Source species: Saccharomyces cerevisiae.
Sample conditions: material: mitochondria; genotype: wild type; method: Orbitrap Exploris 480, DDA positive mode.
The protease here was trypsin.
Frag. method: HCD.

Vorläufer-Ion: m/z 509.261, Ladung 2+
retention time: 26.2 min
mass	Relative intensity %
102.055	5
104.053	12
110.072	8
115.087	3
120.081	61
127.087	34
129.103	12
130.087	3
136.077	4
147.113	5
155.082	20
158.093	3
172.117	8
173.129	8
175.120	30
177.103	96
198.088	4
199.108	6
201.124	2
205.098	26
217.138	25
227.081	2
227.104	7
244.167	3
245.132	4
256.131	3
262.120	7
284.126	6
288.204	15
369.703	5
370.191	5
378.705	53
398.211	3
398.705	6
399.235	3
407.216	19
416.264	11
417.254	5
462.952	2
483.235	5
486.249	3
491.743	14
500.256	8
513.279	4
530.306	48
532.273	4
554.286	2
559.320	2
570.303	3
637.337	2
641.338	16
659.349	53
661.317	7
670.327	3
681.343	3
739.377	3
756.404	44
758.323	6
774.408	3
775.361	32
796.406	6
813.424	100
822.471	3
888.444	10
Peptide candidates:
1) GFGPENQLR 0.99
Monoisotopic mass: 1016.5039 Da
Explained intensity: 76%
Bond coverage: 7 of 8
Taxon: Saccharomyces cerevisiae
Assigned peaks:
* 813.424 = y7
* 177.103 = a2
* 120.081 = imm. F
* 378.705 = y6^2
* 659.349 = y5
* 530.306 = y4
* 756.404 = y6
* 127.087 = internal GP-CO
* 175.120 = y1
* 205.098 = b2
* 155.082 = internal GP
* 407.216 = y7^2
* 641.338 = y5-H2O
* 288.204 = y2
* 416.264 = y3
* 500.256 = prec-H2O^2
* 227.104 = internal PE
* 262.120 = b3
* 398.705 = y7-NH3^2
* 284.126 = internal GPE
* 199.108 = internal PE-CO
* 369.703 = y6-H2O^2
* 370.191 = y6-NH3^2
* 102.055 = imm. E
* 513.279 = y4-NH3
* 158.093 = y1-NH3
* 739.377 = y6-NH3
* 398.211 = y7-H2O^2
* 399.235 = y3-NH3